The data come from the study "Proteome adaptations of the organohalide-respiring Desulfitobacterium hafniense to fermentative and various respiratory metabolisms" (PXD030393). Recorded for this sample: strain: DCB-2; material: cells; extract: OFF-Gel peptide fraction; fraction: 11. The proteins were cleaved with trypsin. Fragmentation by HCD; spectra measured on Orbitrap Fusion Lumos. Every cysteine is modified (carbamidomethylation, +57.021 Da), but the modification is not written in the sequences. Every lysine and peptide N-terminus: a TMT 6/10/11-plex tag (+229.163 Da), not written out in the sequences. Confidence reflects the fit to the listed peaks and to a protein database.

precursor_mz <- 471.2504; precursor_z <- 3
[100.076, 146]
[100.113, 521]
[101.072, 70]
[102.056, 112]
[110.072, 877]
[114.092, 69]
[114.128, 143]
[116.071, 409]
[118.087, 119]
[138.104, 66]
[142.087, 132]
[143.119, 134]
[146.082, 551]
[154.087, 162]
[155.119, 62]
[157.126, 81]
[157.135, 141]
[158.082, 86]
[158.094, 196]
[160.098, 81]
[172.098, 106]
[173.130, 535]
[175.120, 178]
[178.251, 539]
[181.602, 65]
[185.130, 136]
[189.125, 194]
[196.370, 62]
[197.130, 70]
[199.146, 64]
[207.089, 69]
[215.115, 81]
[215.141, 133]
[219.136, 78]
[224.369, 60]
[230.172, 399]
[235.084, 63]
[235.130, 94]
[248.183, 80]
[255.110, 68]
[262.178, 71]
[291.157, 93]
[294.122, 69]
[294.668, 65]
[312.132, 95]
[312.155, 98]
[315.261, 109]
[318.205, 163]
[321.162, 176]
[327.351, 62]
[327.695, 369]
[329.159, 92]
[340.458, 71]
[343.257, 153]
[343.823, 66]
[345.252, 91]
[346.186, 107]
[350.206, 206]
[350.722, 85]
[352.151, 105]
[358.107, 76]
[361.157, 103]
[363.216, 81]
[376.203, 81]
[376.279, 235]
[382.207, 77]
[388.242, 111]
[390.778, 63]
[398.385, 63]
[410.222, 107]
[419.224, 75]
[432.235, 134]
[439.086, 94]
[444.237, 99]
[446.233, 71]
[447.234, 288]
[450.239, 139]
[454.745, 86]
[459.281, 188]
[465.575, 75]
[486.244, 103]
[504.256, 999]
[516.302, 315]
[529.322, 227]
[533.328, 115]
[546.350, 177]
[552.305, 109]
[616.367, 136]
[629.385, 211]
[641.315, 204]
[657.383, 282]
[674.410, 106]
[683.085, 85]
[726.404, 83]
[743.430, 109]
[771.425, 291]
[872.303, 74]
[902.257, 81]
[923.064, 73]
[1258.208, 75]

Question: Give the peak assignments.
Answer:
175.12 y1
346.19 y3
447.23 y4
504.26 y5
641.32 y6
321.16 y6++
343.26 b1
529.32 b3
657.38 b4
771.43 b5
454.75 b6++
158.09 y1-NH3
215.12 y2-NH3
329.16 y3-NH3
486.24 y5-H2O
312.16 y6-H2O++
446.23 b6-NH3++
315.26 a1
629.39 a4
743.43 a5
465.58 precursor-NH3+++
101.07 immonium Q
102.06 immonium E
110.07 immonium H
230.17 whole tag

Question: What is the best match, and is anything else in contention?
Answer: IEGQNHGTNGR
Est. probability: 99%

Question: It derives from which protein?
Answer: Radical SAM domain protein (Dhaf_4173, B8FTT9), residues 329 to 339.

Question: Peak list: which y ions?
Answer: y1, y3, y4, y5 and y6.